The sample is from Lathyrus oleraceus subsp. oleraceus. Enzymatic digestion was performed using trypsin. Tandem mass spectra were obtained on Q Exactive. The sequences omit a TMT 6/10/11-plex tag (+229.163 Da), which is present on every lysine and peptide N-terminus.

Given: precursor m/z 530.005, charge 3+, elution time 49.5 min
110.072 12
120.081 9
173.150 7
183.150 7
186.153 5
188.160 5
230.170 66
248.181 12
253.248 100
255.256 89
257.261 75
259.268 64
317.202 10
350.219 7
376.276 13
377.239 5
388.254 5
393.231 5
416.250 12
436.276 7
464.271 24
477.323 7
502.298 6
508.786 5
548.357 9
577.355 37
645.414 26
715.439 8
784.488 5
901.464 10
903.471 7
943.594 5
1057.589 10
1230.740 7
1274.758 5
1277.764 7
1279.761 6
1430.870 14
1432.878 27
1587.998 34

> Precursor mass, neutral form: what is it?
The calculation (m/z − 1.00728) × 3 returns 1586.993 Da.

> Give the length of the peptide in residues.
Its length is 10 residues.

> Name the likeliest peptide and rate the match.
SFLPIRPATK (secure, 99%)

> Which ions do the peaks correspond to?
376.276 (y1 +K); 477.323 (y2 +T); 548.357 (y3 +A); 645.414 (y4 +P); 317.202 (b1 +S); 464.271 (b2 +F); 577.355 (b3 +L); 943.594 (b6 +PIR); 784.488 (y5-17); 436.276 (a2); 1587.998 (p); 120.081 (immonium F); 230.170 (tag ion)